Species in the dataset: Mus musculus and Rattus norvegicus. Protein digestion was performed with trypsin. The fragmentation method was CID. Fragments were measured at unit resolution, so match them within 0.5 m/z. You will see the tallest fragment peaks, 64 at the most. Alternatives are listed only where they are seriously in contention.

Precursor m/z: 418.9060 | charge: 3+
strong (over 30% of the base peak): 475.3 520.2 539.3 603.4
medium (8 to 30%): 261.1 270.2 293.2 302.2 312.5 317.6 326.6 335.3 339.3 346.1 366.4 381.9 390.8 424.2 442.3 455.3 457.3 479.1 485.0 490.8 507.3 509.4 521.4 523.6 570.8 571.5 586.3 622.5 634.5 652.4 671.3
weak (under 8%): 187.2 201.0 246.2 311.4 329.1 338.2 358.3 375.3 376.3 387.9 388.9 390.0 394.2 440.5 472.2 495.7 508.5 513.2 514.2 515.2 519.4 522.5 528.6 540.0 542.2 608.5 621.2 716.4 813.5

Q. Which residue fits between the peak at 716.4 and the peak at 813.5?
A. Measured gap 97.1 versus residue mass 97.1: a match to proline (P).

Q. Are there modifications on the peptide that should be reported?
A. No modifications to list.

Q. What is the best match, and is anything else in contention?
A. QLSLPLQEAQK (99%)

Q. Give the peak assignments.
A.
603.4  y(5)+
475.3  y(4)+
539.3  b(5)+
390.8  b(7)++
586.3  y(5)-NH3+
261.1  b(5)-H2O++
270.2  b(5)++
442.3  b(4)+
302.2  y(5)++
424.2  b(4)-H2O+
652.4  b(6)+
490.8  b(9)++
381.9  b(7)-H2O++
346.1  y(3)+
507.3  y(9)++
716.4  y(6)+
813.5  y(7)+